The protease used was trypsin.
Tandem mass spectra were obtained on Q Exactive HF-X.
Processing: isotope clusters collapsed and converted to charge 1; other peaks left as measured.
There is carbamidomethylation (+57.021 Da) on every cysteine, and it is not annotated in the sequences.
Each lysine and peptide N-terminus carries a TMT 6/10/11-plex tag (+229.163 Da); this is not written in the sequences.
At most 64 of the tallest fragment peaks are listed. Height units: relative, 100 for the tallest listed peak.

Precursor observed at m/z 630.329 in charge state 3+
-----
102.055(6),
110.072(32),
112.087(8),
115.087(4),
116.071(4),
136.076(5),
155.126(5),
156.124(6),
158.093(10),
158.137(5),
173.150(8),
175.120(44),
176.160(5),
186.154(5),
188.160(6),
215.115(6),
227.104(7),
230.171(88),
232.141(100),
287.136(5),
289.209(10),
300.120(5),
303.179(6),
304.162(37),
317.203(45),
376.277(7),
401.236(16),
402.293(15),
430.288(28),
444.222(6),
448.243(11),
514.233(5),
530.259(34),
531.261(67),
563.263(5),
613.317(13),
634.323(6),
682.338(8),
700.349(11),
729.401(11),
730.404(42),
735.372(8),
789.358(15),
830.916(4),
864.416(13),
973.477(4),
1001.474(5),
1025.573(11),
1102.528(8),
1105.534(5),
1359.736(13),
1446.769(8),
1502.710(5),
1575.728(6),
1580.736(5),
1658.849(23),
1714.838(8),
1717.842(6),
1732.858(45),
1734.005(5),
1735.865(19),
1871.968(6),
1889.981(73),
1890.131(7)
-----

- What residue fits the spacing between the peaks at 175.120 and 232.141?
  The spacing comes out at 57.021. That corresponds to glycine (G), residue mass 57.021.

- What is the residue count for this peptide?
  Number of residues: 12.

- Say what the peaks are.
  232.14 (y(2)), 230.17 (intact tag), 317.20 (b(1)), 175.12 (y(1)), 110.07 (H immonium), 864.42 (b(5)), 1025.57 (y(7)), 448.24 (b(2)), 158.09 (y(1)-NH3), 289.21 (a(1)), 112.09 (R-NH3 immonium), 735.37 (b(4)), 634.32 (b(3)), 215.12 (y(2)-NH3), 444.22 (y(4)), 102.06 (E immonium), 1001.47 (b(6)), 300.12 (int SPD), 973.48 (a(6))

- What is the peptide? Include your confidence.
    SMWTEHKSPDGR | high

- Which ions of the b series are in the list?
  b1, b2, b3, b4, b5 and b6.